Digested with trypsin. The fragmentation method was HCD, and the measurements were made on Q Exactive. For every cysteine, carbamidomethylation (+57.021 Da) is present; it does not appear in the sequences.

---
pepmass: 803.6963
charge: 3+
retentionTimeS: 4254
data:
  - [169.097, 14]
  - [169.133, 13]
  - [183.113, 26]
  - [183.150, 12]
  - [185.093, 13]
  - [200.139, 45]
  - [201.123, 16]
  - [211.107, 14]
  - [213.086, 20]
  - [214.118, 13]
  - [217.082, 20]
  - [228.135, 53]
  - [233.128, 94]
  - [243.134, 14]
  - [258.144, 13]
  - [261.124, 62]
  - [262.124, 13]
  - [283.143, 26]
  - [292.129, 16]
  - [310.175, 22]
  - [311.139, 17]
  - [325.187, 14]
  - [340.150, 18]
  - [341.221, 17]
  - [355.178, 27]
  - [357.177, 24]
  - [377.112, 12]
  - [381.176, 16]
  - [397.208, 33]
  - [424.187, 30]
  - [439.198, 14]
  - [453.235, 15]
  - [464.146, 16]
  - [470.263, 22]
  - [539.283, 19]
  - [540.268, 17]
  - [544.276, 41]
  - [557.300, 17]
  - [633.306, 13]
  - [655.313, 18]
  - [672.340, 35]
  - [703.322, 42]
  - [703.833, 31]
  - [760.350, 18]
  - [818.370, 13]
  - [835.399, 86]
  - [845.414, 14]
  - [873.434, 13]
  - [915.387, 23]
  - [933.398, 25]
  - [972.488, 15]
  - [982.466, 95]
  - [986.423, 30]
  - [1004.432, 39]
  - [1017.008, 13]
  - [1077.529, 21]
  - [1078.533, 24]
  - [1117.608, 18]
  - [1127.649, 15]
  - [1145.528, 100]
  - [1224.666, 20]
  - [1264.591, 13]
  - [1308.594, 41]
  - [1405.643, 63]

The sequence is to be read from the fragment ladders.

The 3+ precursor at m/z 803.6963 corresponds to a neutral mass of 2408.067 Da.

Series: y; read from: C-terminus; start: water plus a proton (19.018):
y2 310.175: +291.157 = maybe K + Y; order not shown
y3 397.208: +87.033 = S
y4 544.276: +147.068 = F
y5 672.340: +128.064 = Q
y6 835.399: +163.059 = Y
y7 982.466: +147.067 = F
y8 1145.528: +163.062 = Y
y9 1308.594: +163.066 = Y
y10 1405.643: +97.049 = P
MH+ minus the last y ion: 1003.43 = a gap, left open

b-ion series, N-terminus onward, starting at 1.007 (a proton):
b2 228.135: +227.128 = maybe A + R, or L/I + N, or Q + V; order not shown
b3 357.177: +129.042 = E
b4 470.263: +113.086 = L/I
b? 818.370: +348.107 = a gap, left open
b? 933.398: +115.028 = D
b? 1004.432: +71.034 = A

These steps get as far as <gap 227.128>EL<gap 348.107>DAPYYFYQFS<gap 291.157>, leaving the gaps open. L is written for L/I.

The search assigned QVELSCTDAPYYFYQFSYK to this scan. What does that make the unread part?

QV accounts for the 227.128 gap (calc. 227.127).
SC[Carbamidomethyl]T accounts for the 348.107 gap (calc. 348.110).
YK accounts for the 291.157 gap (calc. 291.158).
Whole peptide: calculated 2408.067 Da, measured 2408.067.

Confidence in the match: 99%
Annotated peaks:
- 310.18: y2
- 397.21: y3
- 544.28: y4
- 672.34: y5
- 835.40: y6
- 982.47: y7
- 1145.53: y8
- 1308.59: y9
- 1405.64: y10
- 703.32: y10^2
- 228.14: b2
- 357.18: b3
- 470.26: b4
- 818.37: b7
- 933.40: b8
- 1004.43: b9
- 655.31: y5-NH3
- 211.11: b2-NH3
- 340.15: b3-NH3
- 453.24: b4-NH3
- 539.28: b5-H2O
- 540.27: b5-NH3
- 915.39: b8-H2O
- 986.42: b9-H2O
- 200.14: a2
- 169.10: AP internal
- 183.11: LS-H2O internal
- 201.12: LS internal
- 217.08: TD internal
- 233.13: PY-CO internal
- 243.13: EL internal
- 261.12: PY internal
- 283.14: YF-CO internal
- 292.13: YQ internal
- 311.14: YF internal
- 377.11: CTD internal
- 424.19: PYY internal
- 439.20: FYQ internal
- 464.15: SCTD internal